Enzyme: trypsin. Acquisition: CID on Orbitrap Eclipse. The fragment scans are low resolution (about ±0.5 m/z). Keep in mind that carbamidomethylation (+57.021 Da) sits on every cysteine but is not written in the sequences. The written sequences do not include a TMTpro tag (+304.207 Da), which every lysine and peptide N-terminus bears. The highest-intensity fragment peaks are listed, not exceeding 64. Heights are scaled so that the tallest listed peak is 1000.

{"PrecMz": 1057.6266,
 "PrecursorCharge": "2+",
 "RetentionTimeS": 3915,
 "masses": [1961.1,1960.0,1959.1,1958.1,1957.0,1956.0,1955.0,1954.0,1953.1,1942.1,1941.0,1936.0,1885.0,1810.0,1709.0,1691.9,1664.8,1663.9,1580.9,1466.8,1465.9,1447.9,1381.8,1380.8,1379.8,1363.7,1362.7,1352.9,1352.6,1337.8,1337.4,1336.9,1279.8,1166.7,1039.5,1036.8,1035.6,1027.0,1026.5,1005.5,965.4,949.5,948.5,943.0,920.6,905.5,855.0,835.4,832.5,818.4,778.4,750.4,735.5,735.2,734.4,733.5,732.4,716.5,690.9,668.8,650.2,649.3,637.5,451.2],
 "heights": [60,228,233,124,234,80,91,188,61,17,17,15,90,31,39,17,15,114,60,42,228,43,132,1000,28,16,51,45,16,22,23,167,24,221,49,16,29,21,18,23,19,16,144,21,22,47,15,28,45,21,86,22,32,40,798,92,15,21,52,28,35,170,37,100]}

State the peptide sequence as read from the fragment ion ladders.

The precursor ion (m/z 1057.6266, charge 2+) has a neutral mass of 2113.239 Da.

y ladder as read from the C-terminus, with water plus a proton (19.018) as the base:
y1 451.2: +432.2 = K(+304.21)
y2 637.5: +186.3 = W
y3 734.4: +96.9 = P
y4 1166.7: +432.3 = K(+304.21)
y5 1279.8: +113.1 = L/I
y6 1336.9: +57.1 = G
y7 1465.9: +129.0 = E
y8 1580.9: +115.0 = D
y9 1709.0: +128.1 = Q
Mass difference, last y ion to MH+: 405.2 = T with the terminal +304.21

With a proton (1.007) as the starting point, the b ladder from the N-terminus reads:
b 649.3: +648.3 = unidentified residues
b 778.4: +129.1 = E
b 835.4: +57.0 = G
b 948.5: +113.1 = L/I
b 1380.8: +432.3 = K(+304.21)
b 1663.9: +283.1 = a gap that could be P + W
From the end of the b ladder to the whole peptide (MH+, less water): 432.3 = K(+304.21)

The match is TQDEGLKPWK (calculated mass 2113.235 Da). Caveat: nothing in these steps tells L from I.

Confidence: 99%
What each peak is: 1380.8 b7 | 734.4 y3 | 1465.9 y7 | 1166.7 y4 | 649.3 b3 | 1336.9 y6 | 948.5 b6 | 1381.8 b7 iso1 | 1663.9 b9 | 451.2 y1 | 733.5 y7²⁺ | 778.4 b4 | 1580.9 y8 | 690.9 b7²⁺ | 1362.7 b7-H2O | 832.5 b9²⁺ | 1447.9 y7-H2O | 1466.8 y7 iso1 | 1709.0 y9 | 637.5 y2 | 650.2 b3 iso1 | 835.4 b5 | 668.8 y6²⁺ | 1279.8 y5 | 920.6 a6 | 750.4 a4 | 716.5 y3-H2O | 818.4 b5-NH3 | 949.5 b6 iso1 | 1664.8 b9 iso1